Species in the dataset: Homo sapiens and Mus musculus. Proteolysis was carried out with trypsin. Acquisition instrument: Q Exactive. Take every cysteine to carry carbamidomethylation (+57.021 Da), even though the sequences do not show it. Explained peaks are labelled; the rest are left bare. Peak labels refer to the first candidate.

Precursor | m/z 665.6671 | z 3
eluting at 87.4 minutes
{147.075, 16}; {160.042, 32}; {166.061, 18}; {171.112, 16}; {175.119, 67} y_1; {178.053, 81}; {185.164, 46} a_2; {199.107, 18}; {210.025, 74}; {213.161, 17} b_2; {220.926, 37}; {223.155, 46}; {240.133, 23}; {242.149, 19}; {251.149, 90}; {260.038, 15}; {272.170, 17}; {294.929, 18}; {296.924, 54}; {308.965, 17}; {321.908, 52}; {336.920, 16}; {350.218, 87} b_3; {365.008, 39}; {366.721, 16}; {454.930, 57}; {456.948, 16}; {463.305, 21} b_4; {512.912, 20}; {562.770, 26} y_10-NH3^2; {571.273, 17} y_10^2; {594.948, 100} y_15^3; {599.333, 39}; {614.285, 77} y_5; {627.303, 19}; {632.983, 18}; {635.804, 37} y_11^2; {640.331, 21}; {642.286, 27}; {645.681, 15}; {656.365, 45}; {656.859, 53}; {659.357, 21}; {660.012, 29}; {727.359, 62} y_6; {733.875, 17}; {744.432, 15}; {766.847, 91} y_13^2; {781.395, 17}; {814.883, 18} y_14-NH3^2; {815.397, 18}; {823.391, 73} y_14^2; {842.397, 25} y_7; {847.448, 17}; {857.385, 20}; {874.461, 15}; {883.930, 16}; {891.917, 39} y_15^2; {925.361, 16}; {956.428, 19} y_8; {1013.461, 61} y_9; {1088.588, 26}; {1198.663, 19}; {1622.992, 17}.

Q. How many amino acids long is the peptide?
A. 17 residues in total.

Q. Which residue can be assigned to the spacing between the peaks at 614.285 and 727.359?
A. The residue mass of leucine or isoleucine (L/I) is 113.084, which matches the gap of 113.074.

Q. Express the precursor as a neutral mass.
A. By the relation M = (m/z − 1.00728) × 3, M is 1993.979 Da.

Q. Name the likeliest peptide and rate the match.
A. VIHLFDEKGNDLGNMHR 99%